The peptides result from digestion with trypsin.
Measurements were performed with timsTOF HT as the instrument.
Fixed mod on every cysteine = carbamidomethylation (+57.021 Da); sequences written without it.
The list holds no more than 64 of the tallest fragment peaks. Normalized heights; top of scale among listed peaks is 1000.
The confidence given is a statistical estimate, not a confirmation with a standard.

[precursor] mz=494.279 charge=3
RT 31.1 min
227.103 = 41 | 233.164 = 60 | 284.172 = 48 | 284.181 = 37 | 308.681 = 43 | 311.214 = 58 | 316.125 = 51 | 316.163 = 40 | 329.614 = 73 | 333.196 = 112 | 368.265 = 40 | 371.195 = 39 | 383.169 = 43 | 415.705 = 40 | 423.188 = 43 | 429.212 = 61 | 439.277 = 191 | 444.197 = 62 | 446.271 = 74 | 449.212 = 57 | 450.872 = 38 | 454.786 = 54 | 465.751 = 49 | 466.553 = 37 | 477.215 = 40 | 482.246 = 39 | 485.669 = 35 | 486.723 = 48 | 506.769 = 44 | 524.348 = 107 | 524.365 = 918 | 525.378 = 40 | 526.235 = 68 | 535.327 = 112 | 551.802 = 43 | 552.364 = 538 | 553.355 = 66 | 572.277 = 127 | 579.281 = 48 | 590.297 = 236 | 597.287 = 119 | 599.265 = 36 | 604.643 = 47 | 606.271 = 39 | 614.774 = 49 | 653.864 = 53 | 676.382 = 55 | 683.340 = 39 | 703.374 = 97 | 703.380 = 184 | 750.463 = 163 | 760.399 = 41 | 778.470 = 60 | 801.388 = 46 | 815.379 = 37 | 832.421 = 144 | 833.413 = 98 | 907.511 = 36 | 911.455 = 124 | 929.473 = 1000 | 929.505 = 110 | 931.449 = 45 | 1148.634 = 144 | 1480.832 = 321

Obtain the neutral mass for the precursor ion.
M = (m/z − 1.00728) × 3 = 1479.815 Da.

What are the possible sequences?
RKPGIPELQEWK (confidence 0.99)

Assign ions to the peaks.
* 333.196 = y2
* 590.297 = y4
* 703.380 = y5
* 832.421 = y6
* 929.473 = y7
* 439.277 = b4
* 552.364 = b5
* 778.470 = b7
* 446.271 = b8(2+)
* 1148.634 = b10
* 316.163 = y2-NH3
* 572.277 = y4-H2O
* 815.379 = y6-NH3
* 911.455 = y7-H2O
* 653.864 = y11-H2O(2+)
* 535.327 = b5-NH3
* 524.365 = a5
* 750.463 = a7
* 1480.832 = prec
* 227.103 = internal PE
* 371.195 = internal ELQ
* 597.287 = internal PELQE

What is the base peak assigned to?
You are looking at y7 at m/z 929.473, which corresponds to the last 7 residues (PELQEWK), charge 1+.

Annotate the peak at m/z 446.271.
The m/z 446.271 peak is b8(2+), meaning the first 8 residues (RKPGIPEL), charge 2+.

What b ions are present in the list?
b4, b5, b7, b8 and b10.

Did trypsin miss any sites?
n = 1; after R1.